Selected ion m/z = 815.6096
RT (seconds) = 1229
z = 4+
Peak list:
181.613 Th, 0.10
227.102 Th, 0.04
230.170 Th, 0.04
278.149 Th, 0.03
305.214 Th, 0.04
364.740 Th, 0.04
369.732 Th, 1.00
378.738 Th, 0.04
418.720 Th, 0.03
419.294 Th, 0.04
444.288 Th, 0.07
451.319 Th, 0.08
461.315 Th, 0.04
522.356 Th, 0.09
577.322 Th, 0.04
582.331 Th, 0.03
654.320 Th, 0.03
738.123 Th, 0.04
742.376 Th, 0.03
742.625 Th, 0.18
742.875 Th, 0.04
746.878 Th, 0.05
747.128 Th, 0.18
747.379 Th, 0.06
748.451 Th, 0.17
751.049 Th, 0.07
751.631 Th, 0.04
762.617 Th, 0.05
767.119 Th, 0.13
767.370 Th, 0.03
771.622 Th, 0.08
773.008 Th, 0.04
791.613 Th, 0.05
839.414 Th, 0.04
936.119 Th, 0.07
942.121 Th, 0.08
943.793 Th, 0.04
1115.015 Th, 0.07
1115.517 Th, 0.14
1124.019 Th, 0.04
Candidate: [TMTpro]-RPPT[Phospho]PEAQS[Phospho]EEERS[Phospho]DEEPEAK[TMTpro] (prob. 0.90)
PTMs: a TMTpro tag on the N-terminus, phosphorylation on T4, phosphorylation on S9, phosphorylation on S14 and a TMTpro tag on K21
Calculated mass: 3258.4017 Da
Mass error: +2.3 ppm
Matched intensity: 44%
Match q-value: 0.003
Protein match: PAXIP1-associated glutamate-rich protein 1 (PAGR1, Q9BTK6)
Protein positions: 135-155
Taxon: Homo sapiens
Observed mass: 3258.409 Da
Residues whose order the peaks leave open: P2-T4, P5-E17, P18-E19
Explained peaks: internal-PE at 227.102; whole tag at 305.214; b4-H3PO4^2 at 369.732; b4^2 at 418.720; y1 at 451.319; b1 at 461.315; y2 at 522.356; b8-H3PO4^2 at 582.331; y4 at 748.451

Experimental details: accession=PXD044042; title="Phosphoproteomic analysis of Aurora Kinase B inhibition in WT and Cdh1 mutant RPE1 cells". The sample was sourced from Homo sapiens. Sample details: strain: RPE1; material: cells; tmt mix: wild type and Cdh1 mutant, barasertib and untreated. The peptides result from digestion with trypsin. Note that the data were acquired on Orbitrap Eclipse with HCD fragmentation.